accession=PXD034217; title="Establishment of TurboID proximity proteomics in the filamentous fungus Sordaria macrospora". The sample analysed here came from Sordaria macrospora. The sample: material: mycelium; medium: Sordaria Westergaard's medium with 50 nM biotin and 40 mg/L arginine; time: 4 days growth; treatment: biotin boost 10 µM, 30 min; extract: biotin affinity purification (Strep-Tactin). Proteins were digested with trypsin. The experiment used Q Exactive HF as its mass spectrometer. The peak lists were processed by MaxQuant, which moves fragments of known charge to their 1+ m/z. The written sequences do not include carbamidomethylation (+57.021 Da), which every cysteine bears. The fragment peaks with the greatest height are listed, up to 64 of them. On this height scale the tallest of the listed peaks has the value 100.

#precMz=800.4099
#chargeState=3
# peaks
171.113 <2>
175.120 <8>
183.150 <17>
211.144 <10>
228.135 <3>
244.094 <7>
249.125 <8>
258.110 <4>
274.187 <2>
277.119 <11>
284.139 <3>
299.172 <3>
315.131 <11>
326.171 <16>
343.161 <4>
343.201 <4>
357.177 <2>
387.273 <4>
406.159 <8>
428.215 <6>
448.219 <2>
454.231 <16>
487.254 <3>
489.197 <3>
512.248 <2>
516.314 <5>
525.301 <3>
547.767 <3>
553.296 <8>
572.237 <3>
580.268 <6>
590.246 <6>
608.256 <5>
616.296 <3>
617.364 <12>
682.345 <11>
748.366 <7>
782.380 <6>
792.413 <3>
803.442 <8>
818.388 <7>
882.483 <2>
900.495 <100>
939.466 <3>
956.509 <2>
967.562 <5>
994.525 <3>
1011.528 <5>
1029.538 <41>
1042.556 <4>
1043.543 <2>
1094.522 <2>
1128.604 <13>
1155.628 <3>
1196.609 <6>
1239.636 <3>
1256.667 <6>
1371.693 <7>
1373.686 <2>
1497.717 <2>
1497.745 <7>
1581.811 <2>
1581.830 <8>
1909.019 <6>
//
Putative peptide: FEETTPIPIDQVEPWTEIVR
Match probability: 99%
Formula: C110H167N25O35
Precursor mass error: +0.9 ppm
Intensity explained: 76%
Measured neutral mass: 2398.208 Da
Residues the ladder does not order: F1-E2, P6-I7, P8-I9
Annotation: [(175.120, "y1"), (274.187, "y2"), (387.273, "y3"), (516.314, "y4"), (617.364, "y5"), (803.442, "y6"), (900.495, "y7"), (1029.538, "y8"), (1128.604, "y9"), (1256.667, "y10"), (1371.693, "y11"), (1581.830, "y13"), (277.119, "b2"), (406.159, "b3"), (608.256, "b5"), (818.388, "b7"), (882.483, "y7-H2O"), (1011.528, "y8-H2O"), (1239.636, "y10-NH3"), (489.197, "b4-H2O"), (590.246, "b5-H2O"), (249.125, "a2"), (183.150, "int PI-CO"), (211.144, "int PI"), (228.135, "int QV"), (244.094, "int DQ"), (284.139, "int PW"), (326.171, "int PID"), (343.161, "int DQV"), (357.177, "int IDQ"), (454.231, "int PIDQ"), (512.248, "int VEPW"), (553.296, "int PIDQV"), (682.345, "int PIDQVE")]